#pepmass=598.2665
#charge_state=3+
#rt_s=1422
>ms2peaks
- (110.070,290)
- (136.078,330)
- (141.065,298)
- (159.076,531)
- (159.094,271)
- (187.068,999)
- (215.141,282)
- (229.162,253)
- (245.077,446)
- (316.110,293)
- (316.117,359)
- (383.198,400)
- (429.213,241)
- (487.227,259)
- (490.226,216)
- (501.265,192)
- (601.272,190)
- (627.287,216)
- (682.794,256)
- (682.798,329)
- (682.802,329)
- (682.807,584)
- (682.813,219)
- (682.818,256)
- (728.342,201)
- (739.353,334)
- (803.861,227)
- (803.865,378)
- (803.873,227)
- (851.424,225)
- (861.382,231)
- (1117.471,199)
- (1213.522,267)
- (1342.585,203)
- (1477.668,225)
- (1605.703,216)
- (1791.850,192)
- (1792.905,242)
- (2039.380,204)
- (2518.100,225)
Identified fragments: 490.226 = y4, 627.287 = y5, 601.272 = y10^2, 682.802 = y11^2, 1477.668 = y12, 739.353 = y12^2, 803.865 = y13^2, 861.382 = y14^2, 187.068 = b2, 316.117 = b3, 159.076 = a2, 245.077 = DE internal, 110.070 = imm H, 136.078 = imm Y, 159.094 = imm W
Potential peptides:
1) ADEIYDCKVEHWGLD - 99%
Monoisotopic mass: 1791.7774 Da
Cleavages seen: 7 of 14
Protein match: HLA class II histocompatibility antigen, DQ alpha 2 chain (HLA-DQA2, P01906)
Location: 183-197
Taxon: Homo sapiens
Precursor neutral mass: 1791.778 Da
Order not shown by the fragments: D6-E10, W12-D15

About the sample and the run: organism=Homo sapiens. Recorded for this sample: run type: fraction series; strain: IHW09093; material: HLA-homozygous B lymphoblastoid cells; medium: RPMI with 15% fetal bovine serum and sodium pyruvate; extract: HLA-DQ-bound peptides (SPVL3 antibody affinity eluate); fraction: RP-HPLC fraction 26. The peptides were not produced by a protease digestion step. Which instrument? TripleTOF 5600.